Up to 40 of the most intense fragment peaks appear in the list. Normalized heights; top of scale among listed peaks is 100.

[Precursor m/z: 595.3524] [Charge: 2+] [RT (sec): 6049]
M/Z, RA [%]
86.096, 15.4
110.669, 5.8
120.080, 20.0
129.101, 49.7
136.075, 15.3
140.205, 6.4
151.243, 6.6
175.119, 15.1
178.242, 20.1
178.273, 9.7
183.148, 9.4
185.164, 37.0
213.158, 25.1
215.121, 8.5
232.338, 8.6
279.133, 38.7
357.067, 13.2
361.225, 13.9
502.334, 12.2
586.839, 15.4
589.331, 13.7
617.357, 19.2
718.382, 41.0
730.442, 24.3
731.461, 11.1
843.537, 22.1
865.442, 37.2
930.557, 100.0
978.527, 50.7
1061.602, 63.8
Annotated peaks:
175.119: y1+
502.334: y4+
617.357: y5+
730.442: y6+
843.537: y7+
930.557: y8+
1061.602: y9+
586.839: parent-NH3++
86.096: immonium L/I
Peptide call: KMSLIDLLTR
Confidence: almost certain, 99%
Also possible: none found
PTMs: none | Molecular formula: C52H96N14O15S | Calculated mass: 1188.6900 Da | Share of listed intensity explained: 39% | Cleavages seen: 7 of 9 | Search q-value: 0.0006 | Residues the ladder does not order: L7-T9

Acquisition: Sample details: organism: Saccharomyces cerevisiae. Proteolysis: trypsin. The fragmentation method was HCD.